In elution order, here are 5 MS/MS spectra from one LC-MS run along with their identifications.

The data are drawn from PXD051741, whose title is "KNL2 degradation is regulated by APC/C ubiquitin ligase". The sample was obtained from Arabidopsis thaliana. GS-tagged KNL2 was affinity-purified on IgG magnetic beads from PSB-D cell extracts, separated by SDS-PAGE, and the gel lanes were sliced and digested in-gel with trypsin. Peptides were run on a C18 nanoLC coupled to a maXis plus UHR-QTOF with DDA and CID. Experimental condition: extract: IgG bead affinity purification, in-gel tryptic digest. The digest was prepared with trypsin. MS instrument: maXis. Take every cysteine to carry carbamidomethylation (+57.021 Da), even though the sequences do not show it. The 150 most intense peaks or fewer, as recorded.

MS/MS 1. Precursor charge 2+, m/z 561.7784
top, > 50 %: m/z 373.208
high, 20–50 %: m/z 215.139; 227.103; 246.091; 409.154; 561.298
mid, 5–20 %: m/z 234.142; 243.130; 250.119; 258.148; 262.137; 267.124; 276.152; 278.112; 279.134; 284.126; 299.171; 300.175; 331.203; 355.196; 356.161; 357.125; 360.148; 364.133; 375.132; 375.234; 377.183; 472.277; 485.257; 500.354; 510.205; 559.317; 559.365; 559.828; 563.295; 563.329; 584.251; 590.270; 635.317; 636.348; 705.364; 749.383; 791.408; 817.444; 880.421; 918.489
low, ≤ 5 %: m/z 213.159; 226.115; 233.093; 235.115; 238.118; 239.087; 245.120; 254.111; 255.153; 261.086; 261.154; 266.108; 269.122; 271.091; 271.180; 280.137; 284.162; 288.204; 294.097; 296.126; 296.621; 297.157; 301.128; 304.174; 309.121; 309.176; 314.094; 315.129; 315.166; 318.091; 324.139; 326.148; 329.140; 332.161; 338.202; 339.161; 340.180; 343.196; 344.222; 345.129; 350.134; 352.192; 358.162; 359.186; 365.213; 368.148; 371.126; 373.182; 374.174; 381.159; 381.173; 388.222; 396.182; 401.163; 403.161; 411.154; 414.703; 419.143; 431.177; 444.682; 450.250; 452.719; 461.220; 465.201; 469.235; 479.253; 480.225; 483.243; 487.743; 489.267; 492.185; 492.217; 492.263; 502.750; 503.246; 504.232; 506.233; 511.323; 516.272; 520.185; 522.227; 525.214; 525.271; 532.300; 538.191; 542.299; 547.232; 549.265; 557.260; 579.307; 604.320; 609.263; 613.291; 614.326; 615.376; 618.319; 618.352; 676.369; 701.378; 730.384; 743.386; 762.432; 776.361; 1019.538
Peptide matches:
1. LEMNYVPEK: 95%
Modifications: none
Mass error: -0.4 ppm
Backbone bonds with an ion: 5 of 8
Identified fragments:
- 276.152: y2
- 373.208: y3
- 472.277: y4
- 749.383: y6
- 880.421: y7
- 243.130: b2
- 374.174: b3
- 258.148: y2-H2O
- 355.196: y3-H2O
- 618.319: y5-NH3
- 356.161: b3-H2O
- 215.139: a2
- 357.125: internal-EMN-H2O
- 375.132: internal-EMN
- 377.183: internal-NYV
- 409.154: internal-MNY

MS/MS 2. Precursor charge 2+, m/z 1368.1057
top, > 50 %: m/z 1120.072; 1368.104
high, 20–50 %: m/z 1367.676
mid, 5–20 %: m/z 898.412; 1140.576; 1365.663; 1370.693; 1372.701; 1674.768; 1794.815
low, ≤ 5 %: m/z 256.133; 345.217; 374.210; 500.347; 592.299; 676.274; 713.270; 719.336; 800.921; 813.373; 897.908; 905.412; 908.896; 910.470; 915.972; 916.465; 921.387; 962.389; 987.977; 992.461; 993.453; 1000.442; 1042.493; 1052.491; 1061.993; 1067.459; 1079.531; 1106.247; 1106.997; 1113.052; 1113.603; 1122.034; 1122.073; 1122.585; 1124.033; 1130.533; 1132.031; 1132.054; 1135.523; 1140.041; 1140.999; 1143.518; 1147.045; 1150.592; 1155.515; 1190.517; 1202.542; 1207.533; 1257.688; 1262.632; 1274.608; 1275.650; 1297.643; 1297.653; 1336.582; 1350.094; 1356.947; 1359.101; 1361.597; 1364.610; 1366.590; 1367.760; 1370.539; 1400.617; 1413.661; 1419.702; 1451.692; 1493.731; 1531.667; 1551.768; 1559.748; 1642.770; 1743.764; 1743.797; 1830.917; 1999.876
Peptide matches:
1. TNTETETSETLQGSTYSWMENPTK: 90%
Modifications: none
Mass error: +1.9 ppm
Backbone bonds with an ion: 8 of 23
Identified fragments:
- 345.217: y3
- 719.336: y6
- 905.412: y7
- 992.461: y8
- 1155.515: y9
- 1400.617: y12
- 676.274: b6
- 1207.533: b11
- 1743.764: b16
- 1190.517: b11-NH3
- 1999.876: b18-NH3
- 1359.101: precursor-H2O 2+
- 1368.104: precursor 2+

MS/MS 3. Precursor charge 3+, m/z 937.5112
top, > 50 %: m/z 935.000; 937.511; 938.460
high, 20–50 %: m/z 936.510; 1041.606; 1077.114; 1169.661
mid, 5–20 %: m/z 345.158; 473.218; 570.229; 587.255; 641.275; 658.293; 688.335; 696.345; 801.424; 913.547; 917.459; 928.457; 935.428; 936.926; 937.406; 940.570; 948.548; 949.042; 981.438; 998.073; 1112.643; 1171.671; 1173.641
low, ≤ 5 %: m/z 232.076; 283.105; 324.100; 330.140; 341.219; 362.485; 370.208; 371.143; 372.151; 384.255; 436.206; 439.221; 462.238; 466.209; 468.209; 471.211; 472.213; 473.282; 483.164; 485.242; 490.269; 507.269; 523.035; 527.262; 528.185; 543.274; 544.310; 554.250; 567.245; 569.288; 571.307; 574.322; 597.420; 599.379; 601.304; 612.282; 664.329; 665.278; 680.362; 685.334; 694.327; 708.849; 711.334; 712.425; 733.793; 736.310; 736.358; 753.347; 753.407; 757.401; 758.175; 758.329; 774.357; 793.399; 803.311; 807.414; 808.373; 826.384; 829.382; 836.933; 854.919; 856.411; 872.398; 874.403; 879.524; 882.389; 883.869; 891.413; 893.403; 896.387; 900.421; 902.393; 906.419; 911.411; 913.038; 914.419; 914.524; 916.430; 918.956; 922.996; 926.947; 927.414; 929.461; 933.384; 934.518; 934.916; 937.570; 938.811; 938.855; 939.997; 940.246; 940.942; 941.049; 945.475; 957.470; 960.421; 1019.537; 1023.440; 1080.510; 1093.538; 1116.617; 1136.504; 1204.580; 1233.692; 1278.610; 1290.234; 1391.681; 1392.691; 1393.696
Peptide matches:
1. CALQNAASVAGMVLTTQAIVVDKPKPK: 90%
Modifications: only the fixed ones
Mass error: -2.7 ppm
Backbone bonds with an ion: 11 of 26
Identified fragments:
- 597.420: y5
- 712.425: y6
- 913.038: y17 2+
- 948.548: y18 2+
- 998.073: y19 2+
- 1041.606: y20 2+
- 1077.114: y21 2+
- 1112.643: y22 2+
- 1169.661: y23 2+
- 1233.692: y24 2+
- 1290.234: y25 2+
- 232.076: b2
- 345.158: b3
- 473.218: b4
- 587.255: b5
- 658.293: b6
- 570.229: b5-NH3
- 641.275: b6-NH3
- 711.334: b7-H2O
- 937.511: precursor 3+
- 913.547: y17 2+ isotope
- 949.042: y18 2+ isotope

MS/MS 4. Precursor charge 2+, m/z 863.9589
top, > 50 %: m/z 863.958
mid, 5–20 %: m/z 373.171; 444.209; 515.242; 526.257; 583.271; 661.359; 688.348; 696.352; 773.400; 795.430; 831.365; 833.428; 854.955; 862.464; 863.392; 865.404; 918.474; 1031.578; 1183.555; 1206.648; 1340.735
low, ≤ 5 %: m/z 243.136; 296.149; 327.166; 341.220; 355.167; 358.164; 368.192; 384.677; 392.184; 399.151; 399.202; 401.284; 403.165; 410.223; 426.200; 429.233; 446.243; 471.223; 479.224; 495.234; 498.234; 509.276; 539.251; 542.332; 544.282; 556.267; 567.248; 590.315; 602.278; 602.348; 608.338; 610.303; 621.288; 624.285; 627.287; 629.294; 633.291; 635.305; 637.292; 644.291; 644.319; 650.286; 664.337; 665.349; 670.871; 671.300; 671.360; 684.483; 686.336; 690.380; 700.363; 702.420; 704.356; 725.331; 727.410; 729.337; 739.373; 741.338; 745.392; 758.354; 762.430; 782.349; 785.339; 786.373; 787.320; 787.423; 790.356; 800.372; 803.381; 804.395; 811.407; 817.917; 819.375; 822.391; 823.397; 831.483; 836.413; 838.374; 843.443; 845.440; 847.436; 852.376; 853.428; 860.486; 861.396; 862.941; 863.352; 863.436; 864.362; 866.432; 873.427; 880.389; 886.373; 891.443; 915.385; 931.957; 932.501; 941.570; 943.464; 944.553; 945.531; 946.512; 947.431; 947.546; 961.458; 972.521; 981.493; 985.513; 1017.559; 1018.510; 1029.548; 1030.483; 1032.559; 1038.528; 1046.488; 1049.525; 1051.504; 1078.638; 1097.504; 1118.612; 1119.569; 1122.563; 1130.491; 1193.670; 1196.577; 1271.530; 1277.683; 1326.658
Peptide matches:
1. GTDIFDHEQGLILLR: 90%
Modifications: none
Mass error: -1.0 ppm
Backbone bonds with an ion: 8 of 14
Identified fragments:
- 401.284: y3
- 684.483: y6
- 941.570: y8
- 1078.638: y9
- 1193.670: y10
- 1340.735: y11
- 670.871: y11 2+
- 727.410: y12 2+
- 915.385: b8
- 1326.658: b12
- 384.677: b7-H2O 2+
- 854.955: precursor-H2O 2+
- 863.958: precursor 2+

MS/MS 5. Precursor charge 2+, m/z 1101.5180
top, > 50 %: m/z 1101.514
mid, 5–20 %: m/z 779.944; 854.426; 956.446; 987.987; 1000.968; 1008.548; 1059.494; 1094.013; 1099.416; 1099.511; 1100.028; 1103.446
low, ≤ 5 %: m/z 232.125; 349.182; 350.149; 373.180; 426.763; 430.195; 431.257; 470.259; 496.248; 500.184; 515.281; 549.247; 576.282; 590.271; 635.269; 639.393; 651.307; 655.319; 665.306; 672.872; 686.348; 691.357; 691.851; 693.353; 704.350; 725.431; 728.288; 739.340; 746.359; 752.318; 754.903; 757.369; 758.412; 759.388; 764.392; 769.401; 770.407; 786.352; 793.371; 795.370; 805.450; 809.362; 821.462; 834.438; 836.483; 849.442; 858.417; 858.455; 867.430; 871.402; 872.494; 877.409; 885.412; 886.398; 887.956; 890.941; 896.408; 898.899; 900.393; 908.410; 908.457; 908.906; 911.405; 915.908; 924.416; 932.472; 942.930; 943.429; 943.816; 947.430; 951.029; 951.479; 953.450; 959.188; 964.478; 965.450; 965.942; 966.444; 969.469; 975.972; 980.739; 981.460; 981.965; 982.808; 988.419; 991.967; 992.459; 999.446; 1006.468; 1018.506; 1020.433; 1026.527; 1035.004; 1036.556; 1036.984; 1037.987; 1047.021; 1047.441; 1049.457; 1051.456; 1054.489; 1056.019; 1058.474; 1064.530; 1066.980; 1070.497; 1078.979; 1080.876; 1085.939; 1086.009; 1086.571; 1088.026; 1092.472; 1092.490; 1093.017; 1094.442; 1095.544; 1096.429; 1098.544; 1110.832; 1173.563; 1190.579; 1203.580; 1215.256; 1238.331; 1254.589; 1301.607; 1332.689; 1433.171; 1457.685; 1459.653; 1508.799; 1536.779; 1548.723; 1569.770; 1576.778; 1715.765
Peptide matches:
1. LLEGDDLDQAYDSISAFSSR: 90%
Modifications: none
Mass error: +4.1 ppm
Backbone bonds with an ion: 9 of 19
Identified fragments:
- 349.182: y3
- 496.248: y4
- 854.426: y8
- 969.469: y9
- 1203.580: y11
- 988.419: y18 2+
- 871.402: b8
- 999.446: b9
- 1070.497: b10
- 1548.723: b14
- 886.398: y16-H2O 2+
- 981.460: b9-H2O
- 1092.490: precursor-H2O 2+
- 1093.017: precursor-NH3 2+
- 1101.514: precursor 2+